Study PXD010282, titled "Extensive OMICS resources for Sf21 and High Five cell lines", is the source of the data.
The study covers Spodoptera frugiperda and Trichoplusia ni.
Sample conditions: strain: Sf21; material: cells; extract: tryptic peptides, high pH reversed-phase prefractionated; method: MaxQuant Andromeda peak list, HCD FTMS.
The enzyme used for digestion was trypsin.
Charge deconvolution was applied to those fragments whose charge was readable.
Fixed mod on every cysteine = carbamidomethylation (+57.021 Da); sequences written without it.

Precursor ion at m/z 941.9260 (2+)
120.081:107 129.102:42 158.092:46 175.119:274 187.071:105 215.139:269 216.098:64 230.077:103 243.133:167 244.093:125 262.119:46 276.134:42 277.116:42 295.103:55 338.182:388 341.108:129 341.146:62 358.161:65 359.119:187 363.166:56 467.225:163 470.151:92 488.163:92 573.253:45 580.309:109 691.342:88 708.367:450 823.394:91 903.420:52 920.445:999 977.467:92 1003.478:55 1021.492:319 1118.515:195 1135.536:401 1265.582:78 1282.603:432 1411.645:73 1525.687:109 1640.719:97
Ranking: {"IEDGGEFNTPDQLEYR": "high, 99%"}
Theoretical neutral mass: 1881.8381 Da
Explained intensity: 91%
Backbone bonds with an ion: 13 of 15
What each peak is:
y1 175.119
y2 338.182
y3 467.225
y4 580.309
y5 708.367
y6 823.394
y7 920.445
y8 1021.492
y9 1135.536
y10 1282.603
y11 1411.645
y13 1525.687
y14 1640.719
b2 243.133
b3 358.161
y1-NH3 158.092
y5-NH3 691.342
y7-NH3 903.420
y8-H2O 1003.478
y9-NH3 1118.515
y10-NH3 1265.582
a2 215.139
internal-GE 187.071
internal-NT 216.098
internal-DGG 230.077
internal-DQ 244.093
internal-FN 262.119
internal-EF 277.116
internal-PDQ 341.146
internal-EDGG 359.119
internal-FNT 363.166
immonium F 120.081